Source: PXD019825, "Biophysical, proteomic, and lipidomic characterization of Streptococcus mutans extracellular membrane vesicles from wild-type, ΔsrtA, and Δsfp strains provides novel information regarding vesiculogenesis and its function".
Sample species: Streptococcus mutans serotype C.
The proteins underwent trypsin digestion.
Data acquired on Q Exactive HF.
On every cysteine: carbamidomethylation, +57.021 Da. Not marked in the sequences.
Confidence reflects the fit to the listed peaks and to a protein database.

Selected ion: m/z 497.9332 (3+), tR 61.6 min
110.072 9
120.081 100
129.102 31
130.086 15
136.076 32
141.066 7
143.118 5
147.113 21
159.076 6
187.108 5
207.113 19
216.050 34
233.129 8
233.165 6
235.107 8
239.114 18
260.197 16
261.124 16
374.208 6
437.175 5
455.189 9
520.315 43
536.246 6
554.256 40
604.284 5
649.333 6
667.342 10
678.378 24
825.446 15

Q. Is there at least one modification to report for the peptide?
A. No, none.

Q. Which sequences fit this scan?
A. THSEVLFSAPYLK 0.99

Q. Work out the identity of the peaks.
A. 110.072 Imm-H, 120.081 Imm-F, 129.102 y1-H2O, 130.086 y1-NH3, 136.076 Imm-Y, 141.066 internal-SA-H2O, 147.113 y1, 159.076 internal-SA, 207.113 internal-FS-CO, 233.129 internal-PY-CO, 235.107 internal-FS, 239.114 b2, 260.197 y2, 261.124 internal-PY, 374.208 internal-PYL, 437.175 b4-H2O, 455.189 b4, 520.315 y4, 536.246 b5-H2O, 554.256 b5, 649.333 b6-H2O, 667.342 b6, 678.378 y6, 825.446 y7

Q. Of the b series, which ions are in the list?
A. b2, b4, b5 and b6.

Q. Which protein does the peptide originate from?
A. SAM-dependent methyltransferase TehB (tehB, A0AAX1K4Z2), residues 113 to 125.